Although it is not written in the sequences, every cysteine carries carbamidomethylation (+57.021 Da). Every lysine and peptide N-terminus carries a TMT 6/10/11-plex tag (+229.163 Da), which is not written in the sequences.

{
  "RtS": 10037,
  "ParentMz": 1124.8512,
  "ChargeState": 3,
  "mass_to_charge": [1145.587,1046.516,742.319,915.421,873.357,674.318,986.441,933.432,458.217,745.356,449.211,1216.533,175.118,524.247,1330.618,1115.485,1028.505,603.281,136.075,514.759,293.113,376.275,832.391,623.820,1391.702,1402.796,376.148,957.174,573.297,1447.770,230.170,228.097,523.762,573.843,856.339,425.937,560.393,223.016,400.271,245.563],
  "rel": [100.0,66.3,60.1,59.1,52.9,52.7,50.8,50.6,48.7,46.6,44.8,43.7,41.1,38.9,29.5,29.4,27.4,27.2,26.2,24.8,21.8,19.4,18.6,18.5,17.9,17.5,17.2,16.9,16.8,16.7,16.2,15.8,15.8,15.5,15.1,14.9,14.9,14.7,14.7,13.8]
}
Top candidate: EEDAASTLVTGSEYETMLTEIMSMGYER
Posterior probability: 0.99
Other contenders: none found
Precursor error: +0.6 ppm
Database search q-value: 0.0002
From protein: UV excision repair protein RAD23 (RAD23A, A0ABI8ARV7)
Location: 141-168
Species: Felis catus
Observed mass: 3371.532 Da
Fragment assignments: 136.075 immonium Y, 175.118 y1, 230.170 tag ion, 293.113 EY internal, 449.211 y3-H2O, 524.247 y4, 603.281 b3, 674.318 b4, 742.319 y6, 745.356 b5, 832.391 b6, 856.339 y7-NH3, 873.357 y7, 915.421 b7-H2O, 933.432 b7, 986.441 y8, 1028.505 b8-H2O, 1046.516 b8, 1115.485 y9, 1145.587 b9, 1216.533 y10

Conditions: Organism(s): Felis catus. Sample conditions: material: kidney cortex. Digestion was done with trypsin. These spectra were measured on Orbitrap Fusion Lumos.